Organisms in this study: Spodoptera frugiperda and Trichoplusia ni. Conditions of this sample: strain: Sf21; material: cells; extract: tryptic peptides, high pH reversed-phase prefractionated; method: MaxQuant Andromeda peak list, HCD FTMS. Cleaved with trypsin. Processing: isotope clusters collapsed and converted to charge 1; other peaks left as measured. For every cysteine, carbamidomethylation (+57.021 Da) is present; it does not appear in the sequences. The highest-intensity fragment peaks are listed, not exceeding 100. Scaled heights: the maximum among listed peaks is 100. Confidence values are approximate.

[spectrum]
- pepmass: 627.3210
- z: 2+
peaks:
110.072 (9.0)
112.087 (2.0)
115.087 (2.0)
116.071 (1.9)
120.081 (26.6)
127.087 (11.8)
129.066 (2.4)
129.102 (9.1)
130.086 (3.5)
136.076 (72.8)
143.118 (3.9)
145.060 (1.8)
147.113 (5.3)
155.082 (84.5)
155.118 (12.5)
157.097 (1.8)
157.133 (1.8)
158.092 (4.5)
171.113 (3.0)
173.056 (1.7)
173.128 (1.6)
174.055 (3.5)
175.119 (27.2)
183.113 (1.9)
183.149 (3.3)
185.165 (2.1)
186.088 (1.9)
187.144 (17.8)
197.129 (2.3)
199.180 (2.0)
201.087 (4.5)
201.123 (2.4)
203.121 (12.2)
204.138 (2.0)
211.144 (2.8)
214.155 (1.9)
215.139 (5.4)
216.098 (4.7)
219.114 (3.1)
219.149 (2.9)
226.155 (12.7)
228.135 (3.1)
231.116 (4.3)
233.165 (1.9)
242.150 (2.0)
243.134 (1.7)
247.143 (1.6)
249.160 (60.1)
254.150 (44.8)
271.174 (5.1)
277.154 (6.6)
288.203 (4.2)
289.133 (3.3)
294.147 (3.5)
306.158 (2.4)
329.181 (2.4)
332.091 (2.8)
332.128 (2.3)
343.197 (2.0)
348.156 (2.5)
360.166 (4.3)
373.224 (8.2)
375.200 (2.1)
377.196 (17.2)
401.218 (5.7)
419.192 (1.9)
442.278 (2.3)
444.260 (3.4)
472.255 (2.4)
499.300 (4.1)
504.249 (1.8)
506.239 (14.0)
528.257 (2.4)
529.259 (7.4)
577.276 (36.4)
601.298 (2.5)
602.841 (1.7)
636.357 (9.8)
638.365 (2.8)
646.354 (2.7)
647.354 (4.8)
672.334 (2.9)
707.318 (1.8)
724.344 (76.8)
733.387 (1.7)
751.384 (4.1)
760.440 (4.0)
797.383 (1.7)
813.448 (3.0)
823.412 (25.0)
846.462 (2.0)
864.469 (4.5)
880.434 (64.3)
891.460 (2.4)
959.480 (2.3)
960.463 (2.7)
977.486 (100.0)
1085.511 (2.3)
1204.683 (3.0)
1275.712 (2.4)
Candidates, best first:
1. YIPGVFAEAMR - 99%
Mods: none
Mass error: +0.0 ppm
Matched intensity: 75%
Bond coverage: 9 of 10
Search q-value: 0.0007
Neutral mass: 1252.627 Da
Order taken from the database: Y1-I2
Ion assignments: y1 175.12, y2 306.16, y3 377.20, y4 506.24, y5 577.28, y6 724.34, y7 823.41, y8 880.43, y9 977.49, b2 277.15, y1-NH3 158.09, y2-NH3 289.13, y3-NH3 360.17, y6-NH3 707.32, y9-H2O 959.48, y9-NH3 960.46, a2 249.16, int. PG-CO 127.09, int. GV-CO 129.10, int. PG 155.08, int. GV 157.10, int. IP-CO 183.15, int. AE 201.09, int. IP 211.14, int. FA 219.11, int. VF-CO 219.15, int. VF 247.14, int. PGV 254.15, int. EAM 332.13, int. FAE 348.16, int. GVFA 375.20, int. PGVF 401.22, int. FAEA 419.19, int. PGVFA 472.26, int. PGVFAE 601.30, imm. R-NH3 112.09, imm. F 120.08, imm. Y 136.08